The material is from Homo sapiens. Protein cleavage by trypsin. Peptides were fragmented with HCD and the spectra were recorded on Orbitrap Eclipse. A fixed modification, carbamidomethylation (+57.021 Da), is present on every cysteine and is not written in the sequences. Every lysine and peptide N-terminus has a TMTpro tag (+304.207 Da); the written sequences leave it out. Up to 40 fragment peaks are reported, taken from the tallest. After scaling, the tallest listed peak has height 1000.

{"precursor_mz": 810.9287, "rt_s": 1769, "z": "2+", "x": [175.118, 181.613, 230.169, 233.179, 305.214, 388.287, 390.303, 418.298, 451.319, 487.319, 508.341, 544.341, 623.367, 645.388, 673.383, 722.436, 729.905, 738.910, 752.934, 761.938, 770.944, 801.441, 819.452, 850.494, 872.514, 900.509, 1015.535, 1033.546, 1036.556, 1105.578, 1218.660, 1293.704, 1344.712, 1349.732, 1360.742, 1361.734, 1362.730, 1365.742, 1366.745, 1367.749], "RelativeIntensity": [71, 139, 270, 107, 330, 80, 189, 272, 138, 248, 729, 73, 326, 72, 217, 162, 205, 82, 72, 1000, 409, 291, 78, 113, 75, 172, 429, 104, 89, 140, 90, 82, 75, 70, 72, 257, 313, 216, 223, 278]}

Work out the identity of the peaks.
precursor-H3PO4++ (761.938), y2+ (508.341), b7-H3PO4+ (1015.535), cleaved tag (305.214), y3+ (623.367), b5-H3PO4+ (801.441), b1+ (418.298), b2-H3PO4+ (487.319), b4-H3PO4+ (673.383), a1+ (390.303), b6-H3PO4+ (900.509), y4+ (722.436), y8-H3PO4+ (1105.578), y1+ (451.319), y5+ (850.494), y7+ (1036.556), b3-H3PO4+ (544.341)

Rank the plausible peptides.
LS[+79.9663]GEQVDGK, 0.99